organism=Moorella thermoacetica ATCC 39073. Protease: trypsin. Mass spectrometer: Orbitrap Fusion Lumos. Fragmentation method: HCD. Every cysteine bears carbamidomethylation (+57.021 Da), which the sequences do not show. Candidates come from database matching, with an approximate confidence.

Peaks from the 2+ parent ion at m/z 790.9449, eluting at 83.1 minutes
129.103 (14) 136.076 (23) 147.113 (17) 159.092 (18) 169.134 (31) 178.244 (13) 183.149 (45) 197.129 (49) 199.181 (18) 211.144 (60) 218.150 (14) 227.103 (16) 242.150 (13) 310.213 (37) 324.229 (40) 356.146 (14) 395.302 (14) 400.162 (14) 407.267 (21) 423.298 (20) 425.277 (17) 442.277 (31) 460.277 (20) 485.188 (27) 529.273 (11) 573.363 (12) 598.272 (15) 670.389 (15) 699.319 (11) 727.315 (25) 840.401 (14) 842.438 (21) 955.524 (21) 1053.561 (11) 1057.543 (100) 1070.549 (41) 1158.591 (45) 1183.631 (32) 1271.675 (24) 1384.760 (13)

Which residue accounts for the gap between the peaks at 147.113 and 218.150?
With a residue mass of 71.037, alanine (A) matches the gap of 71.037.

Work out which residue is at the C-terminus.
The residue is lysine (K).

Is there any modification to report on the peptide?
Modifications to report: none.

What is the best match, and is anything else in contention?
VPLLTPEEEIELAK
ID confidence: very strong
Not ruled out: none

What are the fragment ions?
y9: 1057.543
b2: 197.129
y10: 1158.591
int. PLL: 324.229
b3: 310.213
a2: 169.134
int. PEEE: 485.188
int. PEEEIE: 727.315
y11: 1271.675
b4: 423.298
y4: 460.277
int. PLLT: 425.277
y1: 147.113
int. PEEEI: 598.272
int. PEE: 356.146
a4: 395.302
y2: 218.150
y1-H2O: 129.103
y12: 1384.760
y5: 573.363
y9^2: 529.273

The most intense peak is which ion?
The peak at m/z 1057.543 is assigned to y9, which represents the last 9 residues (PEEEIELAK), charge 1+.

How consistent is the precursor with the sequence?
Calculation gives m/z 790.9427, hence an error of +2.8 ppm.

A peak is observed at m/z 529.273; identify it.
m/z 529.273 is assigned as y9^2, that is, the last 9 residues (PEEEIELAK), charge 2+.